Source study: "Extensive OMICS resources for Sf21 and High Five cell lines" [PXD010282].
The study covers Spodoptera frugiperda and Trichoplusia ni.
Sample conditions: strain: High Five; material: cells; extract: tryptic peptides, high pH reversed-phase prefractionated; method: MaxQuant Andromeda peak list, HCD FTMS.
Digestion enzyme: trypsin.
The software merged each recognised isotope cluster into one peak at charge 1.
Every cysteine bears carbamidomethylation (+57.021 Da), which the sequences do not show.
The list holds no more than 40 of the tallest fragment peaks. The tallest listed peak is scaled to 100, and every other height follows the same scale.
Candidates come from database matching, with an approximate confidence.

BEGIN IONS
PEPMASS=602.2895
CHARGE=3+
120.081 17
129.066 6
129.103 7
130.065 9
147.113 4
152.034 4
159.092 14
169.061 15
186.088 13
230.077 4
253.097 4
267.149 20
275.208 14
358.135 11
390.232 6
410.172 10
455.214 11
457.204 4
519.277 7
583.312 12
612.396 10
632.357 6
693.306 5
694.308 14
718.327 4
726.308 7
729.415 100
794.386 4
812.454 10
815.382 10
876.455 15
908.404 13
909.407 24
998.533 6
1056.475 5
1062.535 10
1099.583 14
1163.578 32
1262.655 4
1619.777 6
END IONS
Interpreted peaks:
m/z 147.113: y1 +K
m/z 275.208: y2 +K
m/z 390.232: y3 +D
m/z 519.277: y4 +E
m/z 632.357: y5 +L
m/z 729.415: y6 +P
m/z 876.455: y7 +M[Oxidation]
m/z 1062.535: y8 +W
m/z 1163.578: y9 +T
m/z 1262.655: y10 +V
m/z 1619.777: y13 +DNQ
m/z 186.088: b2 +GQ
m/z 129.103: y1-18
m/z 812.454: y7-64
m/z 998.533: y8-64
m/z 1099.583: y9-64
m/z 169.061: b2-17
m/z 726.308: b7-17
m/z 230.077: internal DN
m/z 358.135: internal QDN
m/z 455.214: internal PLED
m/z 457.204: internal DNQV
m/z 583.312: internal PLEDK
m/z 159.092: immonium W
Best candidate: GQDNQVTWM[Oxidation]PLEDKK (0.99)
Mods: oxidation on M9
Formula: C77H121N21O27S
Calculated mass: 1803.8461 Da
Precursor mass error: +0.3 ppm
Share of listed intensity explained: 68%
Bonds covered: 11 of 14
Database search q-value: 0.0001
Observed mass: 1803.847 Da